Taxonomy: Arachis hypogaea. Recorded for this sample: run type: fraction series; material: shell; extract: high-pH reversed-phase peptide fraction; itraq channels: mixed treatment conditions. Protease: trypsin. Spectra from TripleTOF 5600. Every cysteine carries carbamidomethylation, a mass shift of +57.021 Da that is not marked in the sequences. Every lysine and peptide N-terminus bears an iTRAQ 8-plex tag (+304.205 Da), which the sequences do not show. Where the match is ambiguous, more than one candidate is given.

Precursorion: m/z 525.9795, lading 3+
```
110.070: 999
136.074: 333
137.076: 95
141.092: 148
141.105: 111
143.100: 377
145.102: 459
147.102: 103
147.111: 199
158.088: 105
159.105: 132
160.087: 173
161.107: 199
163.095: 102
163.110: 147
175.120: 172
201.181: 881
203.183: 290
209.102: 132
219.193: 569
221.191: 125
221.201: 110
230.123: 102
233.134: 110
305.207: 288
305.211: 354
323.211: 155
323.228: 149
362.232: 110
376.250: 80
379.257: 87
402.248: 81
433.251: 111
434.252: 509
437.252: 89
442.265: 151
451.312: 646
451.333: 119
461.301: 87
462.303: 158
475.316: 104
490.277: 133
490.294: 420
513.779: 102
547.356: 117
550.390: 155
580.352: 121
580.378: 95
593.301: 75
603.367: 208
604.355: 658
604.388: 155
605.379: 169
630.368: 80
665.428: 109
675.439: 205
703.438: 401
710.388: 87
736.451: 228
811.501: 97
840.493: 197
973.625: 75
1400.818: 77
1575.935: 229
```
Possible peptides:
1) EIGVHADVK	very high
Precursor error: -4.7 ppm | Matched intensity: 33% | Taxon: Arachis hypogaea | Neutral mass: 1574.917 Da | Stretches of unproven order: I2-G3, A6-D7
Fragment annotation: 451.312 y1 | 550.390 y2 | 736.451 y4 | 437.252 y5++ | 434.252 b1 | 604.355 b3 | 703.438 b4 | 840.493 b5 | 513.779 b7++ | 1575.935 prec | 110.070 imm. H | 305.211 tag ion